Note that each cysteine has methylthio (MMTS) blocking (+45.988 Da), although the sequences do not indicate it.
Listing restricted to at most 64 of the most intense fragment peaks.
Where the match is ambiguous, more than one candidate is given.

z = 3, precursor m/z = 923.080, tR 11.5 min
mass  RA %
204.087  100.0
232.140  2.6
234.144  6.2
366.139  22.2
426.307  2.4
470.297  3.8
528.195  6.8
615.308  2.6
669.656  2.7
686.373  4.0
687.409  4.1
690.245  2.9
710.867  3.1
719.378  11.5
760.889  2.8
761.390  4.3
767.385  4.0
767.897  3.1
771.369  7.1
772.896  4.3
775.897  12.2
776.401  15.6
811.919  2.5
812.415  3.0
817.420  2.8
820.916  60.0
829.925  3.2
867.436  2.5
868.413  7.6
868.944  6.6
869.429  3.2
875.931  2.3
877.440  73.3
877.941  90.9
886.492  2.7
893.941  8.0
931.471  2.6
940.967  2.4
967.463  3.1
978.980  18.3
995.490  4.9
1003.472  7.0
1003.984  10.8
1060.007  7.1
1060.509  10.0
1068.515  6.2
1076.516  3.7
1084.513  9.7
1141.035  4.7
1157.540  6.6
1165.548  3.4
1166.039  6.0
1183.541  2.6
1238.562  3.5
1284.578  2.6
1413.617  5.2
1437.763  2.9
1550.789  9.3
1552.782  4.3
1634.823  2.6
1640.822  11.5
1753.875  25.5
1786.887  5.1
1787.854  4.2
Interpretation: VLKETDTVN(HexNAc2Hex5)STESK
Chance of being right: 90%
Formula: C110H187N19O62
Intensity explained: 60%
Observed mass: 2766.218 Da
Peak annotations: 204.087 -> ox HexNAc | 234.144 -> y2 | 366.139 -> ox HexHexNAc | 470.297 -> b4 | 528.195 -> ox Hex2HexNAc | 686.373 -> b6 | 775.897 -> Y0++ | 776.401 -> Y0++ isotope | 877.440 -> Y1++ | 877.941 -> Y1++ isotope | 886.492 -> b8 | 978.980 -> Y2++ | 1060.007 -> Y3++ | 1060.509 -> Y3++ isotope | 1141.035 -> Y4++ | 1550.789 -> Y0 | 1753.875 -> Y1

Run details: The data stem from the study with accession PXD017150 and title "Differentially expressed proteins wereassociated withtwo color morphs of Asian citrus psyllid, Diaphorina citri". Species: Diaphorina citri. The protein sample was treated with trypsin for digestion. Instrument used: Q Exactive.